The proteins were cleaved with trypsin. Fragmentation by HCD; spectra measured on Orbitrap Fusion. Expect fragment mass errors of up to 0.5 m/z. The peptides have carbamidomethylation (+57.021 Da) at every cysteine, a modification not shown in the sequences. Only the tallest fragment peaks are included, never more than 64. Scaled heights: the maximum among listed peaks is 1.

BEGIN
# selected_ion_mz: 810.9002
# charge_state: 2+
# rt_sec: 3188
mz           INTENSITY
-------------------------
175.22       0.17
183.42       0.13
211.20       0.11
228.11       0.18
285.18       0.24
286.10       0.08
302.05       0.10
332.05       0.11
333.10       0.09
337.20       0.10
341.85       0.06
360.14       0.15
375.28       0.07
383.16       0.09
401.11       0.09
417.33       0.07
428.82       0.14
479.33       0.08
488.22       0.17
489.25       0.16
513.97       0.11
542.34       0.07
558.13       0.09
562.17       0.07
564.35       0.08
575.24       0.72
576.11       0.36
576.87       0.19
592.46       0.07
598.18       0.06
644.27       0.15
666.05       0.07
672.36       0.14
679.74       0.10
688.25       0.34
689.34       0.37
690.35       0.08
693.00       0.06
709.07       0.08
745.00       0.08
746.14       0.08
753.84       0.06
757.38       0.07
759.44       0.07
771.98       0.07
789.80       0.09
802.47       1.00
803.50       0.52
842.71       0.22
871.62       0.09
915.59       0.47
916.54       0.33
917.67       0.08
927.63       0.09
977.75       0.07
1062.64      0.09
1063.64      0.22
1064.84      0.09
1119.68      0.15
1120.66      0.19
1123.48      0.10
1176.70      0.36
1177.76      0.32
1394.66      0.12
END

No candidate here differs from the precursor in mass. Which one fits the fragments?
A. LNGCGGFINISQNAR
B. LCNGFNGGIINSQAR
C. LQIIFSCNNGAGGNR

The peptide is LNGCGGFINISQNAR (A). Matched ions (b and y): 12 for A, 7 for B and 4 for C.

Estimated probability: 0.99
Explained peaks:
- 802.47: y7
- 575.24: y5
- 803.50: y7 M+1
- 915.59: y8
- 689.34: b7-17
- 576.11: y5 M+1
- 1176.70: y11
- 688.25: y6
- 916.54: y8 M+1
- 1177.76: y11 M+1
- 285.18: b3
- 228.11: b2
- 488.22: y4
- 175.22: y1
- 360.14: y3
- 1119.68: y10
- 211.20: b2-17
- 1062.64: y9
- 690.35: b7-17 M+1
- 417.33: a4
- 542.34: b6-17